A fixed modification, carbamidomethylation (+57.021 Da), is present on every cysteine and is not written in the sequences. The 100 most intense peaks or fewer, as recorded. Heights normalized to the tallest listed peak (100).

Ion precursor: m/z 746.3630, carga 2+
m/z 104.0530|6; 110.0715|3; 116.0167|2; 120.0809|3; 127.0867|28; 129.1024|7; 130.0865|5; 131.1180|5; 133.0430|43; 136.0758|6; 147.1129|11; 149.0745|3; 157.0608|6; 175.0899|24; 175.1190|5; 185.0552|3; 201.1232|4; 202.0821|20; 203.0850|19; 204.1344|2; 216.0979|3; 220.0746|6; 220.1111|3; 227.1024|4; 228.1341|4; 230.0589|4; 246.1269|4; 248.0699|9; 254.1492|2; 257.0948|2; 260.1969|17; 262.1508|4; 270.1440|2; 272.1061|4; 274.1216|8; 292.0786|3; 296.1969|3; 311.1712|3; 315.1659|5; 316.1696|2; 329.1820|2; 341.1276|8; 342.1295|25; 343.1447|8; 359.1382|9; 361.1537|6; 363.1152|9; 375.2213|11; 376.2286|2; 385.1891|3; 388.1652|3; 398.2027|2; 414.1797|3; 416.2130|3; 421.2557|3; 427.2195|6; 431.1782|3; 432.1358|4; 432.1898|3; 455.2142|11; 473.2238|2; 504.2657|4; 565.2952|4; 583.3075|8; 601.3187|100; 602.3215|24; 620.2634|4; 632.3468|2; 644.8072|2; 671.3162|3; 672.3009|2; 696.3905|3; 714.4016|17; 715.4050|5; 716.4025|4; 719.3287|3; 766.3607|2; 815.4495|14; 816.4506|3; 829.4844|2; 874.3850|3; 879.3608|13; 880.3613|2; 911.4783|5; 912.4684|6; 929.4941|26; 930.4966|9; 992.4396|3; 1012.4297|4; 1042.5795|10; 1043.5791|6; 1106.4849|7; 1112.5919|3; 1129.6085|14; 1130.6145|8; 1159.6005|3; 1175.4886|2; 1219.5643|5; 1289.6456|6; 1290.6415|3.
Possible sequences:
1. AMCSLNTLPEDLK | very high, 99%
PTMs: only the fixed ones
Theoretical neutral mass: 1490.7109 Da
Bond coverage: 11 of 12
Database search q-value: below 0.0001
Protein match: Presequence protease, mitochondrial (pitrm1, A0A8C4IBN6)
Organism: Dicentrarchus labrax
Peak annotations:
- imm. M, 104.0530
- y1-H2O, 129.1024
- y1-NH3, 130.0865
- imm. C(cam), 133.0430
- y1, 147.1129
- a2, 175.0899
- internal SL, 201.1232
- internal NT, 216.0979
- internal CS-CO, 220.0746
- internal PE, 227.1024
- internal LN, 228.1341
- internal CS-H2O, 230.0589
- internal CS, 248.0699
- y2, 260.1969
- internal MC, 292.0786
- internal LNT-H2O, 311.1712
- internal SLN, 315.1659
- internal SLN 13C, 316.1696
- internal LNT, 329.1820
- internal PED, 342.1295
- internal CSL-H2O, 343.1447
- internal CSL, 361.1537
- b3, 363.1152
- y3, 375.2213
- y3 13C, 376.2286
- internal SLNT, 416.2130
- b4-H2O, 432.1358
- internal LPED, 455.2142
- y4, 504.2657
- y5-H2O, 583.3075
- y5, 601.3187
- y5 13C, 602.3215
- y6-H2O, 696.3905
- y6, 714.4016
- y6 13C, 715.4050
- y6 13C2, 716.4025
- y7, 815.4495
- y7 13C, 816.4506
- b8-NH3, 874.3850
- y8-H2O, 911.4783
- y8-NH3, 912.4684
- y8, 929.4941
- y8 13C, 930.4966
- y9, 1042.5795
- y9 13C, 1043.5791
- y10-NH3, 1112.5919
- y10, 1129.6085
- y10 13C, 1130.6145
- y11, 1289.6456
- y11 13C, 1290.6415
Likely also present: LCLNICVGESGDR [z=2] - y1 175.1190, b2 274.1216, y6 620.2634, y7 719.3287, y8 879.3608, y9 992.4396, y10 1106.4849, y11 1219.5643

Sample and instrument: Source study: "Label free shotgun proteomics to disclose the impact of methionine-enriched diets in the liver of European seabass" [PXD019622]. organism=Dicentrarchus labrax. Cleaved with trypsin. For these measurements the instrument was Q Exactive.